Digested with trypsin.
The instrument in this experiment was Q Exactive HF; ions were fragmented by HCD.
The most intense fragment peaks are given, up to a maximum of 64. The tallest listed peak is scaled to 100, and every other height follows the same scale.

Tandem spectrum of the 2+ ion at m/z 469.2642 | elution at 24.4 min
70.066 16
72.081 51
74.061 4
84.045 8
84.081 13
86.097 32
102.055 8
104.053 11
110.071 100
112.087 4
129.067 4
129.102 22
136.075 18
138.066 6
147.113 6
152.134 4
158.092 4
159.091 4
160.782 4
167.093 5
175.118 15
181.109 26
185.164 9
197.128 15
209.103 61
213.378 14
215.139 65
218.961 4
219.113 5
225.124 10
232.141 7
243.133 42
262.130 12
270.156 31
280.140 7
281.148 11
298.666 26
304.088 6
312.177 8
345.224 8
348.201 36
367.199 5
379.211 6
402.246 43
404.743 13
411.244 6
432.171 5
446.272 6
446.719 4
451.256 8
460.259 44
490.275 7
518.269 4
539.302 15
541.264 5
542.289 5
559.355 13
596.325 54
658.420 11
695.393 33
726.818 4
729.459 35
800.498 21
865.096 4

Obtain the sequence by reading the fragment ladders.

For precursor m/z 469.2642 and charge 2+: neutral mass 936.514 Da.

Here is the y series, read from the C-terminus and starting from water plus a proton (19.018):
y1 175.118: +156.100 = R
y2 232.141: +57.023 = G
y3 345.224: +113.083 = L/I
y4 402.246: +57.022 = G
y5 539.302: +137.056 = H
y6 596.325: +57.023 = G
y7 695.393: +99.068 = V
Last y ion to MH+: 242.13 = a mass that would fit E + L/I, or K + N

Partial sequence: [242.13 Da]VGHGLGR. Mass does not tell L from I, so L stands for either.

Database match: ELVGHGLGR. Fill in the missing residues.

242.13 Da is EL, whose residues add up to 242.127.
Whole peptide: calculated 936.514 Da, measured 936.514.

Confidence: high, 99%
Labelled peaks: 110.071: imm H; 215.139: a2; 596.325: y6; 72.081: imm V; 460.259: p-H2O²⁺; 402.246: y4; 243.133: b2; 348.201: y7²⁺; 695.393: y7; 86.097: imm L/I; 270.156: y5²⁺; 298.666: y6²⁺; 539.302: y5; 175.118: y1; 404.743: y8²⁺; 225.124: b2-H2O; 84.045: imm E-H2O; 102.055: a1; 345.224: y3; 232.141: y2; 112.087: imm R-NH3; 158.092: y1-NH3; 518.269: b5-H2O
Probably mixed in: HAAVLALSR, 2+, precursor 469.28. Ions: 209.103: b2; 280.140: b3; 379.211: b4; 446.272: y4; 559.355: y5; 658.420: y6; 729.459: y7; 800.498: y8